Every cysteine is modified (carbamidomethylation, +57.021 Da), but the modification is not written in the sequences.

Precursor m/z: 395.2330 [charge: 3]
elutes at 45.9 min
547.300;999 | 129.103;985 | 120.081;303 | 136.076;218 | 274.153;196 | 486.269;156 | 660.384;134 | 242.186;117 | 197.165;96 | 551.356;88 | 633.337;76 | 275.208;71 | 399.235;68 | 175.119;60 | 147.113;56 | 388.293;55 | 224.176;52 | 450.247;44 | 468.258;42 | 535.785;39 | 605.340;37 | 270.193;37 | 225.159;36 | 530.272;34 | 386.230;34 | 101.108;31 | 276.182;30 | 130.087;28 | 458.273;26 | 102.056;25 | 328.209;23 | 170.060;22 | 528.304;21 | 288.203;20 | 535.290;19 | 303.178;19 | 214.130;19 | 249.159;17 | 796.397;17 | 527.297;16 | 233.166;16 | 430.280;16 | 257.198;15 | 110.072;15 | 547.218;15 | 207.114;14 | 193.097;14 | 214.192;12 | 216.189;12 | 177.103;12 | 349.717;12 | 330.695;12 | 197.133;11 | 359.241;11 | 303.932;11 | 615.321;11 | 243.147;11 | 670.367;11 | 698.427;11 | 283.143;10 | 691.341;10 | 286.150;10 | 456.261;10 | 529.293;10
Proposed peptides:
- RLESFYIKK (0.99)
Molecular formula: C56H90N14O14; Intensity explained: 51%; Backbone bonds with an ion: 7 of 8; From protein: Beta-hexosaminidase subunit beta (Hexb, P20060); Residues: 361-369; Protein's organism: Mus musculus; Measured neutral mass: 1182.677 Da
Annotated peaks:
- 129.103: y1-H2O
- 120.081: Imm-F
- 136.076: Imm-Y
- 486.269: b4
- 551.356: y4
- 633.337: b5
- 275.208: y2
- 399.235: b3
- 147.113: y1
- 388.293: y3
- 468.258: b4-H2O
- 605.340: a5
- 270.193: b2
- 101.108: Imm-K
- 276.182: y4++
- 130.087: y1-NH3
- 458.273: a4
- 102.056: Imm-E
- 796.397: b6
- 257.198: y2-H2O
- 349.717: y5++
- 615.321: b5-H2O
- 698.427: y5

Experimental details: Derived from Mus musculus. The sample: genotype: wild type; health: healthy. Proteolysis: trypsin. Fragmentation was carried out by HCD, with Q Exactive HF-X as the instrument.